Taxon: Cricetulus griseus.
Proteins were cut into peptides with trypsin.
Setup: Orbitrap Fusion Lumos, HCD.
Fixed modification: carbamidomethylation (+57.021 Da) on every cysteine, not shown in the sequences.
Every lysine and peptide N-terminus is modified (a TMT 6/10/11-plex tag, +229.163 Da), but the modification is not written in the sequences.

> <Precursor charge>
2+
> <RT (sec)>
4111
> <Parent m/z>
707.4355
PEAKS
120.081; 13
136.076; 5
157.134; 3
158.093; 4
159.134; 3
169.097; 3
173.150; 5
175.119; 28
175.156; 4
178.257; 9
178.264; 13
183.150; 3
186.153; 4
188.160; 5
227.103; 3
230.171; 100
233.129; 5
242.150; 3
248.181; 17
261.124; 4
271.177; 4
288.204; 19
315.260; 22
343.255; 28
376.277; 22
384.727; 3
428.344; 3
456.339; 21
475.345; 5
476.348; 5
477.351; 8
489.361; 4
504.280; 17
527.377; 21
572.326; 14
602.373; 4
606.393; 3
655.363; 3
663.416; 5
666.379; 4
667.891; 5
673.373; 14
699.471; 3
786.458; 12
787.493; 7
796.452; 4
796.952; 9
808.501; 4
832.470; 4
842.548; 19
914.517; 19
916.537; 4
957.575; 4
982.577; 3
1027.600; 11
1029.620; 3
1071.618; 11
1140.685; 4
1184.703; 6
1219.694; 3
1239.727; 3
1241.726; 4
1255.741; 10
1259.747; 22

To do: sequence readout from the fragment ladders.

A neutral mass of 1412.856 Da follows from the precursor at m/z 707.4355 with charge 2+.

y ladder, starting at 19.018 for water plus a proton, read from the C-terminus:
y1 175.119: +156.101 = R
y 842.548: +667.429 = a gap (residues unknown)
y 957.575: +115.027 = D
y 1071.618: +114.043 = N
MH+ minus the last y ion: 342.25 = L/I with the terminal +229.16

We read the b series from the N-terminus, starting from a proton (1.007):
b1 343.255: +342.248 = L/I with the terminal +229.16
b3 572.326: +229.071 = a gap consistent with D + N
b4 673.373: +101.047 = T
b5 786.458: +113.085 = L/I
b6 914.517: +128.059 = Q
b7 1027.600: +113.083 = L/I
b8 1140.685: +113.085 = L/I
Final b -> MH+ less water: 255.17 = a gap consistent with R + V

Given the precursor mass, the b ion at 1140.685 and the y ion at 175.119 break bonds that are 99.07 apart: V

Spectrum assigned to LNDTIQLLVR (calc. 1412.855 Da). Caveat: nothing in these steps tells L from I.

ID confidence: very strong
Fragment assignments:
ion	m/z
y1	175.119
y7	842.548
y8	957.575
y9	1071.618
b1	343.255
b3	572.326
b4	673.373
b5	786.458
b6	914.517
b7	1027.600
b8	1140.685
y1-NH3	158.093
b4-H2O	655.363
a1	315.260
intact tag	230.171
Probably mixed in: ILAPYLEIKDSEIR, 3+, precursor 706.76. Ions: y2 288.204, b2 456.339, y4 504.280, b3 527.377, b5 787.493, b7 1029.620